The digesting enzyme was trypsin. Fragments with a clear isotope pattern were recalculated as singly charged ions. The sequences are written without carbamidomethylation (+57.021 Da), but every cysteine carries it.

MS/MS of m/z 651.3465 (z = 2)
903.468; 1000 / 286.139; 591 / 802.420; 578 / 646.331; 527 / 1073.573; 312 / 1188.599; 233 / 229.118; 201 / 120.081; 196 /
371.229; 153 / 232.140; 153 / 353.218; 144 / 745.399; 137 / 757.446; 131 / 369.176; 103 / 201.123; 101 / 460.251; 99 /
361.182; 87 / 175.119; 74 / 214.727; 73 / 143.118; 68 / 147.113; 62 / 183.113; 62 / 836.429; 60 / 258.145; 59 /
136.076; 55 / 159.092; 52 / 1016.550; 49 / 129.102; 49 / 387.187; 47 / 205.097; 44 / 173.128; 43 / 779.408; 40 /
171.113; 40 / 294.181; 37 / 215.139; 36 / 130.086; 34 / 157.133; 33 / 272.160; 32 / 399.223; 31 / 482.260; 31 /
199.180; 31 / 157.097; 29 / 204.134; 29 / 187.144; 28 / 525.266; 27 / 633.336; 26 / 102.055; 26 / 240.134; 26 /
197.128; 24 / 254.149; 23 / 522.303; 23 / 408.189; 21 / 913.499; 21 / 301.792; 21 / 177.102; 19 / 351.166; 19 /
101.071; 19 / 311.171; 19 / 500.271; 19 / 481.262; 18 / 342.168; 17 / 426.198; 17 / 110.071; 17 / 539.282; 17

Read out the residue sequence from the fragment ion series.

Precursor m/z 651.3465, charge 2+, neutral mass 1300.678 Da.

Stepping through the y ions from the C-terminus, beginning from water plus a proton (19.018):
y1 175.119: +156.101 = R
y2 232.140: +57.021 = G
y3 361.182: +129.042 = E
y4 460.251: +99.069 = V
y5 646.331: +186.080 = W
y6 745.399: +99.068 = V
y7 802.420: +57.021 = G
y8 903.468: +101.048 = T
y9 1016.550: +113.082 = L/I
y10 1073.573: +57.023 = G
y11 1188.599: +115.026 = D
From the end of the y ladder to the whole peptide (MH+): 113.09 = L/I

b ions in order from the N-terminus, measured from a proton (1.007):
b2 229.118: +228.111 = a gap consistent with D + L/I, or E + V, or M + P
b3 286.139: +57.021 = G
b4 399.223: +113.084 = L/I
b5 500.271: +101.048 = T

The spectrum matches IDGLTGVWVEGR, whose calculated mass is 1300.678 Da. These steps cannot tell L from I.

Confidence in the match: near certain
Labelled peaks:
903.468  y_8
286.139  b_3
802.420  y_7
646.331  y_5
1073.573  y_10
1188.599  y_11
229.118  b_2
371.229  a_4
232.140  y_2
745.399  y_6
201.123  a_2
460.251  y_4
361.182  y_3
175.119  y_1
143.118  GL-CO internal
258.145  a_3
159.092  imm(W)
1016.550  y_9
129.102  GV-CO internal
387.187  DGLT internal
171.113  GL internal
215.139  LT internal
272.160  GLT internal
399.223  b_4
482.260  b_5-H2O
157.097  GV internal
187.144  LT-CO internal
102.055  imm(E)
197.128  LT-H2O internal
254.149  GLT-H2O internal
500.271  b_5
539.282  b_6-H2O